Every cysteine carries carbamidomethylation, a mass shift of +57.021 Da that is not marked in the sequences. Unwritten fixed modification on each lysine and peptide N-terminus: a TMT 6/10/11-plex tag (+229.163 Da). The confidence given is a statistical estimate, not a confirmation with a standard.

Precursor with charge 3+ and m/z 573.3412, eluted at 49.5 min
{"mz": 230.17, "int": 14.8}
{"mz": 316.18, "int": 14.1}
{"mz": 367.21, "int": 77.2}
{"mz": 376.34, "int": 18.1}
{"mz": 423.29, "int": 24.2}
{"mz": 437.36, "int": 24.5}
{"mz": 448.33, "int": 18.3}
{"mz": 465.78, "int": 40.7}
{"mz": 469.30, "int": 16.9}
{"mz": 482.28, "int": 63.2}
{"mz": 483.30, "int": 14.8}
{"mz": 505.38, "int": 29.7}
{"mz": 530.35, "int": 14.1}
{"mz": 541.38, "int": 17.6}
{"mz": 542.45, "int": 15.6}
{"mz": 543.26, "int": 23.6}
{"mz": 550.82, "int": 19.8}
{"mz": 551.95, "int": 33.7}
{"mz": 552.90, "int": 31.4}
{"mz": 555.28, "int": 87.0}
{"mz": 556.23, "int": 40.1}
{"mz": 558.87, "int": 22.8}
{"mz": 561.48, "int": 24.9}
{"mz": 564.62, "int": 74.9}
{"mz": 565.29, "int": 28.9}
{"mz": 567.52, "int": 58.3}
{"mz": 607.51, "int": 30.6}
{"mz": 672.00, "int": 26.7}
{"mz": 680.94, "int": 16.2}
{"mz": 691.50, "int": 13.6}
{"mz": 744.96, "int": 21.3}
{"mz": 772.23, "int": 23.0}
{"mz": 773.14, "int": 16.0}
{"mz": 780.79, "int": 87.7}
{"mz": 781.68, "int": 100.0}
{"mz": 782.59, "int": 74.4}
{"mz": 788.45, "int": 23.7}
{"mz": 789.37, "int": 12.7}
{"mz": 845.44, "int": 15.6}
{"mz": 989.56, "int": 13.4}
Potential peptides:
* KAGGTGPGEEK | almost certain, 99%
Mods: only the fixed ones | Theoretical neutral mass: 1716.9979 Da | Error: +2.3 ppm | Intensity explained: 26% | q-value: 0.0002 | Protein: Acylamino-acid-releasing enzyme (APEH, P13798) | Location: 108-118 | Organism: Homo sapiens | Neutral mass: 1717.002 Da | Residues whose order the peaks leave open: K1-T5
Peak annotations: 376.34 is y1+; 505.38 is y2+; 691.50 is y4+; 788.45 is y5+; 845.44 is y6+; 423.29 is y6++; 437.36 is b5++; 465.78 is b6++; 543.26 is b8++; 607.51 is b9++; 672.00 is b10++; 567.52 is parent-H2O+++; 789.37 is y5+ isotope

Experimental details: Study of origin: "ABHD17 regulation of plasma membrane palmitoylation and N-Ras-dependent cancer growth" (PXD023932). The biological material was derived from Homo sapiens. Experimental condition: strain: OCI-AML3; material: cells. Digest: trypsin. The fragments were produced by CID. Fragment tolerance: 0.5 m/z.